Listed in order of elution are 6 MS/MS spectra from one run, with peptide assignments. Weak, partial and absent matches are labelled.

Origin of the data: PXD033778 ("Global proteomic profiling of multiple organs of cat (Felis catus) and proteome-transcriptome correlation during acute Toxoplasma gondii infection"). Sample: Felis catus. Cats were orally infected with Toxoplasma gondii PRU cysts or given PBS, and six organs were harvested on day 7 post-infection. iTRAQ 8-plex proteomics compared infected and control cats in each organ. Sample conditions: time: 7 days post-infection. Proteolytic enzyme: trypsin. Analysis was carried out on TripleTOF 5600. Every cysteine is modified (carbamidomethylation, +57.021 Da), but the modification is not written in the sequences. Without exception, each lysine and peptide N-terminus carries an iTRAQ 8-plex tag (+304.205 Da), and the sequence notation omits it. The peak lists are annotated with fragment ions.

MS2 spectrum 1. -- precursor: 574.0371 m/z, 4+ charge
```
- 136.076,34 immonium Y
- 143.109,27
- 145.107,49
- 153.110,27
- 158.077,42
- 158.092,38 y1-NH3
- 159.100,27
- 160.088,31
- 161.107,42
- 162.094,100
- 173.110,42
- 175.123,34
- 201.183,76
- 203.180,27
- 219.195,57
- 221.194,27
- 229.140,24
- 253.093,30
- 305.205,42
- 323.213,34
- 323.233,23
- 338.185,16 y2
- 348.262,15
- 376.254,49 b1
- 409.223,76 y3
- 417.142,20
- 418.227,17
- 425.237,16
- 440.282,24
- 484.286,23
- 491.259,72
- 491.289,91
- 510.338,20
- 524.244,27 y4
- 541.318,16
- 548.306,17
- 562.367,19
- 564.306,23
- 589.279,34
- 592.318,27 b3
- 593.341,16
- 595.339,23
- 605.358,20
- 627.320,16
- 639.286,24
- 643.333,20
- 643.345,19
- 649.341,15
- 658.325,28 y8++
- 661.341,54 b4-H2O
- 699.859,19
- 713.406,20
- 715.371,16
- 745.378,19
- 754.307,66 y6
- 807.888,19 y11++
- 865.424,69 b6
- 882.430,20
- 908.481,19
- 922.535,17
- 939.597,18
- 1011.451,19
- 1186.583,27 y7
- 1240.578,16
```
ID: ADTSADLEKDDDAYR, probability 98%
Calculated monoisotopic mass: 2292.1331 Da
Bonds covered: 10 of 14

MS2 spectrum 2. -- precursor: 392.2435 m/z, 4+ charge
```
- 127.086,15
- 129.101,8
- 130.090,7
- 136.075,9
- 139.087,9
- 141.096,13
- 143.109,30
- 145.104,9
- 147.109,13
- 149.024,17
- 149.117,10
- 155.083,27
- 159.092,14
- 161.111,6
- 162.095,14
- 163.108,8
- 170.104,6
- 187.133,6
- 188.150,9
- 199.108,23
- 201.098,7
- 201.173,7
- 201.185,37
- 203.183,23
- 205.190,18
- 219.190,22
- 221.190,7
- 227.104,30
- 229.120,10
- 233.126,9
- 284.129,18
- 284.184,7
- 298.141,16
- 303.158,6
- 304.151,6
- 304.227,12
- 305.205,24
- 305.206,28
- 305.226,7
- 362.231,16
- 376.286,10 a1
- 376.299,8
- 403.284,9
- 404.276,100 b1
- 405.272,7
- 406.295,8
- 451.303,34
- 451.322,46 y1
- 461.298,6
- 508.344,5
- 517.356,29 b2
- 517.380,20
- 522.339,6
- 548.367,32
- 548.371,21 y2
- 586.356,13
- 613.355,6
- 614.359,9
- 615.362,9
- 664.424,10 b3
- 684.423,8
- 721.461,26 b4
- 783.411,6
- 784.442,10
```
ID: VLFGPEAPK, probability 80%; else other, probability 20%

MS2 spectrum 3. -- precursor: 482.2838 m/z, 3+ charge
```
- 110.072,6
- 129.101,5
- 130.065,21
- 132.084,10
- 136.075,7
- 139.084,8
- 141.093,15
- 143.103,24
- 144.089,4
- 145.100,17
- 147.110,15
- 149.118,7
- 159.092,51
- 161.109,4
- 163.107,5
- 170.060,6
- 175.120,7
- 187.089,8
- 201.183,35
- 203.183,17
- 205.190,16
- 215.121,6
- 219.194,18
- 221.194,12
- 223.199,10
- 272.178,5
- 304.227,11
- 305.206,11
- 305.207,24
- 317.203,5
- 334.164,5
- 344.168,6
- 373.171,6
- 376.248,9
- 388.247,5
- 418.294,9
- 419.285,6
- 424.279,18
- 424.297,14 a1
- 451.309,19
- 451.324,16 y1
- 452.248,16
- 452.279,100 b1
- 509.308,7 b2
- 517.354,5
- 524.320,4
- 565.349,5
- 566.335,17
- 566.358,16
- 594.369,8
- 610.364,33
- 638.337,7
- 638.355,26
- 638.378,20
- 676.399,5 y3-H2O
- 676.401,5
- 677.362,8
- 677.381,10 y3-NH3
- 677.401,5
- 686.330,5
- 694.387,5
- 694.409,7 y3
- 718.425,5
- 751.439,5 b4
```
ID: FGLEENK, probability 35%; else other, probability 65%

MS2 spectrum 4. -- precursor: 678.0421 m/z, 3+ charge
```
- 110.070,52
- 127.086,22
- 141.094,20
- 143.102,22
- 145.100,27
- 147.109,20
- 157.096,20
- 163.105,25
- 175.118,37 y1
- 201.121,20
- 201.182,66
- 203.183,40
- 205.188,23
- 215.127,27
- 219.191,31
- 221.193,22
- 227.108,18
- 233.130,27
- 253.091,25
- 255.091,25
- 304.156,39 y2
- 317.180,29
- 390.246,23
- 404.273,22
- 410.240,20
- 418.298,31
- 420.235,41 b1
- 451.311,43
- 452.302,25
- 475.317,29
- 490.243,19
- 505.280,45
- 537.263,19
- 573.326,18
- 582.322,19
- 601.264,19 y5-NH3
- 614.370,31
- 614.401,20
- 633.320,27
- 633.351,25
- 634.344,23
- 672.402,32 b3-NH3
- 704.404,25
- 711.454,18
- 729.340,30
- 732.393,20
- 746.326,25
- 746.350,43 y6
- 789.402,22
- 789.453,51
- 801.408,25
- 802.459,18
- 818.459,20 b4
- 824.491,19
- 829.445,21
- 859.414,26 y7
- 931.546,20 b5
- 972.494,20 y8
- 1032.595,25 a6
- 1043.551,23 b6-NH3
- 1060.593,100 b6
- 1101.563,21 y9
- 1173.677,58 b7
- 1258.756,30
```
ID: DRLELELLQQGEER, probability 75%; else other, probability 25%

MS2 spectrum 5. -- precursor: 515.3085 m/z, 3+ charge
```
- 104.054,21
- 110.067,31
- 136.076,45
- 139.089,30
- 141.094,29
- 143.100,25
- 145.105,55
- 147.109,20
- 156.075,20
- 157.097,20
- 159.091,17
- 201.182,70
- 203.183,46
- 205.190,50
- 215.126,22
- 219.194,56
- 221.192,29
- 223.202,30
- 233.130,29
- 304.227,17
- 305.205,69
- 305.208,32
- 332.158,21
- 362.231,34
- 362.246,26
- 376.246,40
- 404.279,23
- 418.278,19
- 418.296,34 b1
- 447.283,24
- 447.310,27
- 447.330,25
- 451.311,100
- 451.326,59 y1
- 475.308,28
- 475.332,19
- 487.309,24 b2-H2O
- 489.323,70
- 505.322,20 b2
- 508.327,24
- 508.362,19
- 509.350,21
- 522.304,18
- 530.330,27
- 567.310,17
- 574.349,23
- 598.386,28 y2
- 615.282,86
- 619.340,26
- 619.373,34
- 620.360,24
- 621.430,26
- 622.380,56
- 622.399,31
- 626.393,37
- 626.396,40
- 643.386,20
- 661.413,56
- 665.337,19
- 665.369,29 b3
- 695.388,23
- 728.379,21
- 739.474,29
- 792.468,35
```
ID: LSCLPAFK, probability 40%; else other, probability 60%

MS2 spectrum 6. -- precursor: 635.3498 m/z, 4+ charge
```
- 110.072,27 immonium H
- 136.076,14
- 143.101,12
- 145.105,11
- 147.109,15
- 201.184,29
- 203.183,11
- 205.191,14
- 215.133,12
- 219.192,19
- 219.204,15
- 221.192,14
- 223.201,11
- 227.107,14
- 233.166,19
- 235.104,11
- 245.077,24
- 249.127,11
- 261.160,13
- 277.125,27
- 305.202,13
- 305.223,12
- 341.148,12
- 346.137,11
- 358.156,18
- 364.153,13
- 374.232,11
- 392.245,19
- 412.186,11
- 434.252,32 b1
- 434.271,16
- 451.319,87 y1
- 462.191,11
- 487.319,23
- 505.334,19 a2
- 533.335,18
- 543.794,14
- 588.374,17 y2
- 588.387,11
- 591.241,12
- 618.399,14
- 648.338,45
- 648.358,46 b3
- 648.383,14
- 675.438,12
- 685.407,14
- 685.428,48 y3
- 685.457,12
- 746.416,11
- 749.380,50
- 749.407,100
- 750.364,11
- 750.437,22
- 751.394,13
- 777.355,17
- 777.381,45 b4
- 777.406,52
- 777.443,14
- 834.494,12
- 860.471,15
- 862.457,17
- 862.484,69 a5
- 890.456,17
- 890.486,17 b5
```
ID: EVDELFLEDFQALPHK, probability 80%; else other, probability 20%